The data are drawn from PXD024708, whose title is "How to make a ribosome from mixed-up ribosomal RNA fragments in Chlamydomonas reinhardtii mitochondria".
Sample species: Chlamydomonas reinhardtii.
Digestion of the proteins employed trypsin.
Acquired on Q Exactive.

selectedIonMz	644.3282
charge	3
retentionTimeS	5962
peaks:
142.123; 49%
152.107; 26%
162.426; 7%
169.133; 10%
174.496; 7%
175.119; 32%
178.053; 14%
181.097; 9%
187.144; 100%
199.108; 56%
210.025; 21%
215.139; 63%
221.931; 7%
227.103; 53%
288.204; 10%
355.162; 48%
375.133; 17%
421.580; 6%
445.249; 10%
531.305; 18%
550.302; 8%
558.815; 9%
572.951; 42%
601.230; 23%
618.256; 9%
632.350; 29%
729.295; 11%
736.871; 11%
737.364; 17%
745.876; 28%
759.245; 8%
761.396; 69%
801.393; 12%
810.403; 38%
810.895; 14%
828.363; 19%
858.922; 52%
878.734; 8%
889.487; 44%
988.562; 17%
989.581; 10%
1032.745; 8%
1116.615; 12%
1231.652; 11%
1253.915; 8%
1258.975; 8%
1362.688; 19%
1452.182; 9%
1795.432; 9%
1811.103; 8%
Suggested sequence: LTPEQMDQVKETGWLR
Est. probability: 99%
Other contenders: none in contention
Modifications: none
Formula: C84H135N23O27S
Calculated mass: 1929.9618 Da
Precursor error: +0.5 ppm
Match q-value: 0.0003
Precursor neutral mass: 1929.963 Da
Order not shown by the fragments: L1-T2, G13-W14
Interpreted peaks:
175.119: y1 +R
288.204: y2 +L
531.305: y4 +GW
632.350: y5 +T
761.396: y6 +E
889.487: y7 +K
445.249: y7^2
988.562: y8 +V
1116.615: y9 +Q
558.815: y9^2
1231.652: y10 +D
1362.688: y11 +M
745.876: y12^2 +Q
810.403: y13^2 +E
858.922: y14^2 +P
572.951: y14^3
215.139: b2 +LT
550.302: y9-NH3^2
736.871: y12-H2O^2
737.364: y12-NH3^2
801.393: y13-H2O^2
187.144: a2
181.097: internal TP-H2O
199.108: internal TP
227.103: internal PE
355.162: internal PEQ
375.133: internal QMD
601.230: internal PEQMD